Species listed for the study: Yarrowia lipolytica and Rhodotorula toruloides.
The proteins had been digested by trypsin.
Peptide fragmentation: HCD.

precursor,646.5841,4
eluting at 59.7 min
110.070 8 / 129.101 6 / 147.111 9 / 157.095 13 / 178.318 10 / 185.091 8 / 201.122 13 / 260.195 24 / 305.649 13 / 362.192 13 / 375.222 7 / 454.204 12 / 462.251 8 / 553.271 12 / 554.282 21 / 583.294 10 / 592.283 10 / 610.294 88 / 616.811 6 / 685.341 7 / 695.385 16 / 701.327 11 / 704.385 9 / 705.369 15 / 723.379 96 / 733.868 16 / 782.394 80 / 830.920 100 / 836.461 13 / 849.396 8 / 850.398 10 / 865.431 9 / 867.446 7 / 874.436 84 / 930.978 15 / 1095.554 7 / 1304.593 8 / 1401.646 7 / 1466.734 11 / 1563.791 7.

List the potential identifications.
HSTAGVGLISPPPHHDIYSIEDLK
Chance of being right: 0.99

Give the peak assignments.
110.070	Imm-H
129.101	y1-H2O
147.111	y1
157.095	GV internal
185.091	SP internal
201.122	IS internal
260.195	y2
305.649	b7²⁺
362.192	b8²⁺
375.222	y3
454.204	b5
462.251	b10²⁺
553.271	b6
554.282	y14³⁺
583.294	y15³⁺
592.283	b7-H2O
610.294	b7
616.811	y10²⁺
685.341	y11²⁺
695.385	a8
704.385	y6
705.369	b8-H2O
723.379	b8
733.868	y12²⁺
782.394	y13²⁺
830.920	y14²⁺
836.461	b9
865.431	y15-H2O²⁺
867.446	y7
874.436	y15²⁺
930.978	y16²⁺
1095.554	y9
1466.734	y12
1563.791	y13

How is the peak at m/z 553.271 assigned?
The peak at m/z 553.271 is assigned to b6, which represents the first 6 residues (HSTAGV), charge 1+.

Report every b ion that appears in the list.
b5, b6, b7, b8, b9 and b10.

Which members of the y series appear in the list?
y1, y2, y3, y6, y7, y9, y10, y11, y12, y13, y14, y15 and y16.

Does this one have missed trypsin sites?
No site was missed.